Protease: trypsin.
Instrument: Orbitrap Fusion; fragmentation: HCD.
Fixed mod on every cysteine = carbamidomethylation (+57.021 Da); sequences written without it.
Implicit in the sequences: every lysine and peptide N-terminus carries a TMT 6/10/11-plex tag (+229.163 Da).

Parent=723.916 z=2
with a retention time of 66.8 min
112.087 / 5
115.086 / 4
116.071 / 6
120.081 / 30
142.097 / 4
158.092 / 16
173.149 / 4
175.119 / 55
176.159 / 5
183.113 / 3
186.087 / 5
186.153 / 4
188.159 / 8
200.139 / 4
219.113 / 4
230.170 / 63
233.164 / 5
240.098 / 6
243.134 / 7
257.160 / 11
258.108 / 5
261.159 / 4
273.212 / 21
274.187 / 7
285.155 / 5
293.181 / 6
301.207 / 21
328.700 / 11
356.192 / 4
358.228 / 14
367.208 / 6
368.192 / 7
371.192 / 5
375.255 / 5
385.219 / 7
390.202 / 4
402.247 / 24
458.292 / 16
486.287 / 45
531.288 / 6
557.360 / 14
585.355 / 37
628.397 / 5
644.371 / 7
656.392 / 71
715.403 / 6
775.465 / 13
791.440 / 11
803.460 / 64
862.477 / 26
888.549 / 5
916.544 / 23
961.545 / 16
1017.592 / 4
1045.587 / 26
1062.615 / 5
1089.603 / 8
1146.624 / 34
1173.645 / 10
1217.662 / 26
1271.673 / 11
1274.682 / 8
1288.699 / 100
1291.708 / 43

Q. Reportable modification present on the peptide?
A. No.

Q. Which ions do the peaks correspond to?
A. y(1) 175.12, y(2) 274.19, y(3) 402.25, y(4) 531.29, y(5) 644.37, y(6) 791.44, y(7) 862.48, y(8) 961.55, y(9) 1089.60, y(10) 1146.62, b(1) 301.21, b(2) 358.23, b(3) 486.29, b(4) 585.36, b(5) 656.39, b(6) 803.46, b(7) 916.54, b(8) 1045.59, b(9) 1173.65, y(1)-NH3 158.09, y(2)-NH3 257.16, y(3)-NH3 385.22, a(1) 273.21, a(3) 458.29, a(4) 557.36, a(5) 628.40, a(6) 775.47, a(7) 888.55, a(8) 1017.59, precursor-NH3^2+ 715.40, GQ internal 186.09, AF internal 219.11, FL-CO internal 233.16, EQ-H2O internal 240.10, LE internal 243.13, EQ internal 258.11, FL internal 261.16, GQV internal 285.16, GQVA internal 356.19, LEQ internal 371.19, FLE internal 390.20, immonium R-NH3 112.09, immonium F 120.08, cleaved tag 230.17

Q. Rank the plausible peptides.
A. AGQVAFLEQVR
Match probability: 99%

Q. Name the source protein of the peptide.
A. Dilute class unconventional myosin, isoform C (didum, A1Z6Z8), residues 768 to 778; it is shared, with other genes numbering 1.

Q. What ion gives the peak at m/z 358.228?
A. m/z 358.228 represents b(2), namely the first 2 residues (AG), charge 1+.

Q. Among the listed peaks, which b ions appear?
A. b1, b2, b3, b4, b5, b6, b7, b8 and b9.